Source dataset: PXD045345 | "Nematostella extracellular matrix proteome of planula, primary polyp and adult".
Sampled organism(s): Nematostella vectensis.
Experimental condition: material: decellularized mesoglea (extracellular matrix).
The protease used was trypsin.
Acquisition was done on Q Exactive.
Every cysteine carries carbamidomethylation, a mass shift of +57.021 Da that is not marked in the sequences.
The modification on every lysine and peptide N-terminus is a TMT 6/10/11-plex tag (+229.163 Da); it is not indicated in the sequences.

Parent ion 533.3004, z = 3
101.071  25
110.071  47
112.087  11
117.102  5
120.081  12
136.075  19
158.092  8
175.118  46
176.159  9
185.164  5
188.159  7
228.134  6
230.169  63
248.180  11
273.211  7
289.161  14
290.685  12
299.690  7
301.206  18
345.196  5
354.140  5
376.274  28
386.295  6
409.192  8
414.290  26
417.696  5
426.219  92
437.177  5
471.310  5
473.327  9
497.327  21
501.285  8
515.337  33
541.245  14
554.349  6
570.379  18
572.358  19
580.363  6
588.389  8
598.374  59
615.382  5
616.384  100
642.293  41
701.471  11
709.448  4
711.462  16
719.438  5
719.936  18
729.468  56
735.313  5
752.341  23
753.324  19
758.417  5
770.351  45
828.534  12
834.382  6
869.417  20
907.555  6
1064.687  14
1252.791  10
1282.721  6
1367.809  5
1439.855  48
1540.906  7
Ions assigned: {"175.118": "y1", "289.161": "y2", "426.219": "y3", "541.245": "y4", "642.293": "y5", "770.351": "y6", "869.417": "y7", "301.206": "b1", "414.290": "b2", "515.337": "b3", "616.384": "b4", "729.468": "b5", "828.534": "b6", "158.092": "y1-NH3", "409.192": "y3-NH3", "752.341": "y6-H2O", "753.324": "y6-NH3", "497.327": "b3-H2O", "598.374": "b4-H2O", "711.462": "b5-H2O", "273.211": "a1", "386.295": "a2", "588.389": "a4", "701.471": "a5", "228.134": "int(VQ)", "354.140": "int(TDH)", "101.071": "imm(Q)", "110.071": "imm(H)", "112.087": "imm(R-NH3)", "230.169": "whole tag"}
Proposed peptides:
#1 ALTTLVQTDHNR (confidence 0.99)
Formula: C65[13C]4H117N20[15N]O22
Calculated mass: 1596.8787 Da
Mass error: +0.4 ppm
Bond coverage: 11 of 11
From protein: L-type lectin-like domain-containing protein (NEMVEDRAFT_v1g129670, A7SS96)
Position in protein: 318-329
Neutral mass: 1596.879 Da
Order not fixed by the main ion series: none